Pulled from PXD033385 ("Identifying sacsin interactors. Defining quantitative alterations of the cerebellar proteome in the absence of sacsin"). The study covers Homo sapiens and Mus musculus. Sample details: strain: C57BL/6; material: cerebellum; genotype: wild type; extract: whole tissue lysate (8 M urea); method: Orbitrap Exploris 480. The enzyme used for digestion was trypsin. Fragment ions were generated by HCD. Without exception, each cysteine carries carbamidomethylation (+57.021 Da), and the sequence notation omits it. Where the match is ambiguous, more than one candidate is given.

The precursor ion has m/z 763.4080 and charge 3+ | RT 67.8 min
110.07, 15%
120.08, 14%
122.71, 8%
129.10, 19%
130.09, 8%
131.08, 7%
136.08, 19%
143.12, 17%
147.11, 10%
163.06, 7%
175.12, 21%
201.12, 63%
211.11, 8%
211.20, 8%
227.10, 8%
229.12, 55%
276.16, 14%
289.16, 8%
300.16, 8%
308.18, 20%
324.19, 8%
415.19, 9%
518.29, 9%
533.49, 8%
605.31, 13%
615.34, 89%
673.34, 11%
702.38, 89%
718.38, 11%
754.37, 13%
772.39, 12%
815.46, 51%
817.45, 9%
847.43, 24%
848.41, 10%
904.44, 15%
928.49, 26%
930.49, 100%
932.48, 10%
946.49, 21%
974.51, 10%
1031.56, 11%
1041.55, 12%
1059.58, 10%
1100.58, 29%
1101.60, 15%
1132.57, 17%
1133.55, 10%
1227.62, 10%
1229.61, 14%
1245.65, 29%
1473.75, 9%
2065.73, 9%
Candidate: EVLPDHVGVLEGIDLSPEITR
Chance of being right: 0.99
Formula: C101H166N26O34
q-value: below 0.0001
Protein: EPM2A-interacting protein 1 (Epm2aip1, Q8VEH5)
Residues: 132-152
Taxon: Mus musculus
Order not shown by the fragments: E1-V2, L3-G8, E18-I19
Labelled peaks: 110.07 [imm H], 175.12 [y1], 201.12 [a2], 211.11 [b2-H2O], 227.10 [internal PE], 229.12 [b2], 276.16 [y2], 308.18 [y5^2], 324.19 [b3-H2O], 518.29 [y4], 615.34 [y5], 673.34 [b6-H2O], 702.38 [y6], 772.39 [b7-H2O], 815.46 [y7], 847.43 [b8], 928.49 [b9-H2O], 930.49 [y8], 946.49 [b9], 1041.55 [b10-H2O], 1059.58 [b10], 1100.58 [y10], 1227.62 [b12-H2O], 1245.65 [b12], 1473.75 [b14]